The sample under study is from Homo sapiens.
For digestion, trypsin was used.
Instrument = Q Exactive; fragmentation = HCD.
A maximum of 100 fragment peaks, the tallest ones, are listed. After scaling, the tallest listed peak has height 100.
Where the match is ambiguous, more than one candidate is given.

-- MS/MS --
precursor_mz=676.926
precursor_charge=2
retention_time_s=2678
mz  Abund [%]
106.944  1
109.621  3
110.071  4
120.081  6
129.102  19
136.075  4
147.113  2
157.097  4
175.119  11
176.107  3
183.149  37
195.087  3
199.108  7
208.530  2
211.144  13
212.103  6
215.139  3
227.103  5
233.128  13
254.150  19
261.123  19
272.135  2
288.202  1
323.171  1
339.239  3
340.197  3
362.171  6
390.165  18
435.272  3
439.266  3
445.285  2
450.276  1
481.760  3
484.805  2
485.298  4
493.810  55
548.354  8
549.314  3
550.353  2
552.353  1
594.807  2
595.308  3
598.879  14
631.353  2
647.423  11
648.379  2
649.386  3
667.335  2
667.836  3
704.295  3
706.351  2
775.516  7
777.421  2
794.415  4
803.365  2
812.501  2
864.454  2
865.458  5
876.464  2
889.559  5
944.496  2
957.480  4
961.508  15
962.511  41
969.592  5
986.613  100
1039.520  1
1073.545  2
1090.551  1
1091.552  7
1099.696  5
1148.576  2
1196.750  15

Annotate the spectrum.
175.119 -> y_1+; 288.202 -> y_2+; 435.272 -> y_3+; 548.354 -> y_4+; 647.423 -> y_5+; 775.516 -> y_6+; 889.559 -> y_7+; 445.285 -> y_7++; 986.613 -> y_8+; 493.810 -> y_8++; 1099.696 -> y_9+; 550.353 -> y_9++; 1196.750 -> y_10+; 598.879 -> y_10++; 157.097 -> b_2+; 254.150 -> b_3+; 969.592 -> y_8-NH3+; 485.298 -> y_8-NH3++; 129.102 -> a_2+; 183.149 -> PI-CO internal; 211.144 -> PI internal; 212.103 -> PN internal; 340.197 -> PNK internal; 439.266 -> PNKV internal; 552.353 -> PNKVI internal; 120.081 -> Imm-F

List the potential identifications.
{"GVPIPNKVIFIR": 0.99}

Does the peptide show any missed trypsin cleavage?
1, namely after K7.

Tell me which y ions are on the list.
y1, y2, y3, y4, y5, y6, y7, y8, y9 and y10.